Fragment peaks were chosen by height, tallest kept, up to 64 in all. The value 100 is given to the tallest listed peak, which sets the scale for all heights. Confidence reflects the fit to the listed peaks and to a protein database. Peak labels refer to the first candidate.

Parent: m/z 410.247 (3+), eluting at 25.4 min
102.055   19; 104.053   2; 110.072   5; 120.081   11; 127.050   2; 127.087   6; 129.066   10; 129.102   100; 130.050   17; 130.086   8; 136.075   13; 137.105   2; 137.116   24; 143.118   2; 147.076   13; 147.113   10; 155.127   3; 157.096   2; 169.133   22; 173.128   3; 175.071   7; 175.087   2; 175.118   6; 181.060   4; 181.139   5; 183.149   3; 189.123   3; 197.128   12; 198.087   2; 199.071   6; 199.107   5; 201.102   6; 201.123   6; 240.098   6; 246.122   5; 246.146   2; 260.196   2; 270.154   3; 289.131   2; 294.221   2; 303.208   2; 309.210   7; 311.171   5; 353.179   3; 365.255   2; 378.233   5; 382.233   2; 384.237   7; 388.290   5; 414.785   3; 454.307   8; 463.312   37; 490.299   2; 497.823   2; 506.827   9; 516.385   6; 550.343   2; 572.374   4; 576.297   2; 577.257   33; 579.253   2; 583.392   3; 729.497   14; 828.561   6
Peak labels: y1 147.113, y2 260.196, y3 388.290, y4 516.385, y6 729.497, y6^2 365.255, y7 828.561, y7^2 414.785, y8^2 463.312, y8^3 309.210, y9^2 506.827, y10^2 550.343, b1 130.050, y1-18 129.102, y1-17 130.086, y9-18^2 497.823, b2-18 199.071, a1 102.055, PVN internal 311.171
Peptide candidates:
  [Acetyl]-SSSPVNVKKLK | 99%
Molecular formula: C54H97N15O17 | Theoretical neutral mass: 1227.7187 Da | Share of listed intensity explained: 49% | Protein: Heterogeneous nuclear ribonucleoprotein U (HNRNPU, Q00839) | Position in protein: 2-12 | Observed mass: 1227.719 Da | Order not shown by the fragments: N6-V7

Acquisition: The biological material was derived from Homo sapiens. Sample details: material: cell lysate; method: SILAC, Q Exactive; silac pair: MCF-10A vs MCF-7. The proteins had been digested by trypsin. Which fragmentation method? HCD.